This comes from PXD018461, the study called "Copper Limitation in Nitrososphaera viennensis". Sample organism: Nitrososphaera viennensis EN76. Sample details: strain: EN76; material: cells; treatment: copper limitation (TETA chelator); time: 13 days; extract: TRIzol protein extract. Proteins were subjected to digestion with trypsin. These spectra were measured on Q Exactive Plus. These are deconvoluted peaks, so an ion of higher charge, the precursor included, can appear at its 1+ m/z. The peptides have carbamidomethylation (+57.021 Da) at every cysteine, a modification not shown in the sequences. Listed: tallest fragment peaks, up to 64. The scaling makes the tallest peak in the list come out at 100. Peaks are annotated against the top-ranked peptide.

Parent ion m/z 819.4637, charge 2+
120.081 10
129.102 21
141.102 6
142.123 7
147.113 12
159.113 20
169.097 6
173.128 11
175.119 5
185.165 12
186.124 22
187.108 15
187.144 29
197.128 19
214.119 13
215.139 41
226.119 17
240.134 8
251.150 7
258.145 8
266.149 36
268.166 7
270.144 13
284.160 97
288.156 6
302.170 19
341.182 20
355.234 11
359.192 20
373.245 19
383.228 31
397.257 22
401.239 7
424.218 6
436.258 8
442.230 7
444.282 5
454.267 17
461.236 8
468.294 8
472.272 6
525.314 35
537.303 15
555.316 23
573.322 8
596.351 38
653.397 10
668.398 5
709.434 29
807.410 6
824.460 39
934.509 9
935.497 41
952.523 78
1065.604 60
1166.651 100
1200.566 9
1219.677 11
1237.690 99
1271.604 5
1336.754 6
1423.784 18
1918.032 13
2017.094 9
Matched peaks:
147.113 y1 +K
397.257 y3 +LH
468.294 y4 +A
525.314 y5 +G
596.351 y6 +A
709.434 y7 +I
824.460 y8 +D
952.523 y9 +Q
1065.604 y10 +I
1166.651 y11 +T
1237.690 y12 +A
1336.754 y13 +V
1423.784 y14 +S
215.139 b2 +LT
302.170 b3 +S
401.239 b4 +V
472.272 b5 +A
573.322 b6 +T
129.102 y1-H2O
934.509 y9-H2O
935.497 y9-NH3
1219.677 y12-H2O
197.128 b2-H2O
284.160 b3-H2O
383.228 b4-H2O
454.267 b5-H2O
555.316 b6-H2O
668.398 b7-H2O
187.144 a2
373.245 a4
444.282 a5
159.113 internal-SV-CO
169.097 internal-SV-H2O
187.108 internal-SV
240.134 internal-SVA-H2O
251.150 internal-LH
258.145 internal-SVA
270.144 internal-TSV-H2O
288.156 internal-TSV
359.192 internal-TSVA
Putative peptide: LTSVATIQDIAGALHK, probability 0.99
Precursor mass error: -1.2 ppm
Cleavages seen: 13 of 15
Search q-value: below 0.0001
Observed mass: 1636.913 Da
Order not fixed by the main ion series: L1-T2, L14-H15